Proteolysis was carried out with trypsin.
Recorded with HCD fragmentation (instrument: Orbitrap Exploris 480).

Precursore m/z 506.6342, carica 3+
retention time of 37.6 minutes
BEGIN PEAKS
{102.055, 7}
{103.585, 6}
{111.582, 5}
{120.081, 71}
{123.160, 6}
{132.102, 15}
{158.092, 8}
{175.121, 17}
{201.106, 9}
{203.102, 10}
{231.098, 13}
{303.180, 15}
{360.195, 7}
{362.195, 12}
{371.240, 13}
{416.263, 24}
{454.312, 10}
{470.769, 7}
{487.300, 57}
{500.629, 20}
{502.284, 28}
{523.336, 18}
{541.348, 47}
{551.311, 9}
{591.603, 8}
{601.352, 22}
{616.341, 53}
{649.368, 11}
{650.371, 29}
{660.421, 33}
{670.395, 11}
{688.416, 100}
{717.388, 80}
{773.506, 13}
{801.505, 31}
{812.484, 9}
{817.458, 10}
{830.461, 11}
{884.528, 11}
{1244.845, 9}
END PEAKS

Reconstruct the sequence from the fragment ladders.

The precursor ion (m/z 506.6342, charge 3+) has a neutral mass of 1516.881 Da.

Stepping through the y ions from the C-terminus, beginning from water plus a proton (19.018):
y1 175.121: +156.103 = R
y2 303.180: +128.059 = Q
y3 416.263: +113.083 = L/I
y4 487.300: +71.037 = A
y5 616.341: +129.041 = E
y6 717.388: +101.047 = T
y7 830.461: +113.073 = L/I
From the end of the y ladder to the whole peptide (MH+): 687.43 = an unassigned stretch

b fragments, read from the N-terminus, starting with one proton (1.007):
b? 454.312: +453.305 = an unassigned stretch
b? 541.348: +87.036 = S
b? 688.416: +147.068 = F
b? 801.505: +113.089 = L/I

The steps fix <gap 453.305>SFLTEALQR, where a mass stands for residues that they leave open. Each L may be isoleucine.

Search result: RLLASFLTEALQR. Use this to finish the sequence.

453.305 = RLLA (calculated 453.306)
Peptide mass: 1516.873 Da (calculated).

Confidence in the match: 0.99
Matched peaks: 102.055 [imm E], 120.081 [imm F], 158.092 [y1-NH3], 175.121 [y1], 203.102 [TE-CO internal], 231.098 [TE internal], 303.180 [y2], 416.263 [y3], 454.312 [b4], 487.300 [y4], 500.629 [precursor-H2O³⁺], 523.336 [b5-H2O], 541.348 [b5], 616.341 [y5], 660.421 [a6], 670.395 [b6-H2O], 688.416 [b6], 717.388 [y6], 773.506 [a7], 801.505 [b7], 830.461 [y7], 884.528 [b8-H2O]